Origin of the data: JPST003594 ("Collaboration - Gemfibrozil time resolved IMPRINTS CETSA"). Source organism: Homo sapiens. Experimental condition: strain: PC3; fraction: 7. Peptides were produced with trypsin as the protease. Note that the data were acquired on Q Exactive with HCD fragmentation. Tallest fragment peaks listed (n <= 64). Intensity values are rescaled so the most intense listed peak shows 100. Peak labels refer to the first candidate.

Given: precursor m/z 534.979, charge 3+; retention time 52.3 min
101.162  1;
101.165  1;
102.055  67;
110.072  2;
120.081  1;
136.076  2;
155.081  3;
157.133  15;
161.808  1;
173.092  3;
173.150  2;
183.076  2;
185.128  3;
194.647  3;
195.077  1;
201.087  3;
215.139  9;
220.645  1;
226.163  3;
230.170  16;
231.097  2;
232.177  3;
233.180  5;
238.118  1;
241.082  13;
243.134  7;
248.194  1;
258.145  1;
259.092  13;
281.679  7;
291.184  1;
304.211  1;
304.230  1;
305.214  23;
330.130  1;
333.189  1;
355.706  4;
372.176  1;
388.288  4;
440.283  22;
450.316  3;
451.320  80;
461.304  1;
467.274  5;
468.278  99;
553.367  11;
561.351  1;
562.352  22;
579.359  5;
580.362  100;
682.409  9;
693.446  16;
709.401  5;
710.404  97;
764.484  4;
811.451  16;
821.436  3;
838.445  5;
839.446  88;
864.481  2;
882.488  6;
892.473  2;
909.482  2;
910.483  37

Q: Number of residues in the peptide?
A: It contains 8 residues.

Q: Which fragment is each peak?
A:
580.362 y2
468.278 b1
710.404 b3
839.446 b4
451.320 y1
102.055 immonium E
910.483 b5
305.214 intact tag
440.283 a1
562.352 y2-18
811.451 a4
693.446 y3
157.133 int(AI-28)
259.092 int(EE)
241.082 int(EE-18)
553.367 a2
682.409 a3
215.139 int(IE-28)
243.134 int(IE)
281.679 y2-18^2
882.488 a5
764.484 y4
201.087 int(EA)
173.092 int(EA-28)
226.163 y1^2
185.128 int(AI)
821.436 b4-18
892.473 b5-18
231.097 int(EE-28)
183.076 int(EA-18)
136.076 immonium Y
330.130 int(EEA)
372.176 int(IEE)

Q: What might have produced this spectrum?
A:
#1 (tmtpro)-YIEEAIEK(tmtpro) | almost certain, 99%

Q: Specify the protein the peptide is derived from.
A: Glutamine synthetase (GLUL, P15104), residues 269 to 276.